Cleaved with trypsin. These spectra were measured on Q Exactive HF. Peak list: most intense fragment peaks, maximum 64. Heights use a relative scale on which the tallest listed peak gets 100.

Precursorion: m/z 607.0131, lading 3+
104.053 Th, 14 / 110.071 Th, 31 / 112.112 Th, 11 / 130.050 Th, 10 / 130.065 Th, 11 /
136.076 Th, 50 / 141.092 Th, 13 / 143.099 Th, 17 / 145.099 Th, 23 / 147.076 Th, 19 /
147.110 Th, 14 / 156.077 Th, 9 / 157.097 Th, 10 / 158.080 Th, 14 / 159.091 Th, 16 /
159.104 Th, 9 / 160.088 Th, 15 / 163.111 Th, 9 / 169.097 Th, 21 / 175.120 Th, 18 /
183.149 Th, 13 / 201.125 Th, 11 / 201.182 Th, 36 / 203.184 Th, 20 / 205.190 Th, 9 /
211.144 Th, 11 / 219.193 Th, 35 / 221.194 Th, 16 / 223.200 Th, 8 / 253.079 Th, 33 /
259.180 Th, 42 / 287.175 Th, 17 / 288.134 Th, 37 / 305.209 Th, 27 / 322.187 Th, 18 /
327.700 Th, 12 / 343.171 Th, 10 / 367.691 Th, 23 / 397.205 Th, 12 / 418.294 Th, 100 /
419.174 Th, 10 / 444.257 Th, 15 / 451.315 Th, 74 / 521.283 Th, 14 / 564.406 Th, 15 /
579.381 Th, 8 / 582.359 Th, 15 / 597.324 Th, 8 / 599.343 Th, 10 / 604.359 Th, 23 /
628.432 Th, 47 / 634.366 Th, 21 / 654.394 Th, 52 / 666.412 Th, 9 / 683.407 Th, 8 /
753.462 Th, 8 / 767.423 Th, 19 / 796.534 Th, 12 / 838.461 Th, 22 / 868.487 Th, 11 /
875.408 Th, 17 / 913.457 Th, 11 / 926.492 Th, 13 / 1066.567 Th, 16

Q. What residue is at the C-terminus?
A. Residue: arginine (R).

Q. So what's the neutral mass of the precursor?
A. Computed: 1818.017 Da. Method: (m/z − 1.00728) × 3.

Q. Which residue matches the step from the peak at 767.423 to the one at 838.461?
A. The peaks are 71.038 apart, matching alanine (A) with residue mass 71.037.

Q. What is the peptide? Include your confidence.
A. [iTRAQ8plex]-IGEYAIDVPLTAPR
Certainty: 99%
Also possible: none

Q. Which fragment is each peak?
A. 175.120 (y_1), 444.257 (y_4), 654.394 (y_6), 327.700 (y_6 2+), 753.462 (y_7), 868.487 (y_8), 418.294 (b_1), 604.359 (b_3), 767.423 (b_4), 838.461 (b_5), 1066.567 (b_7), 136.076 (immonium Y)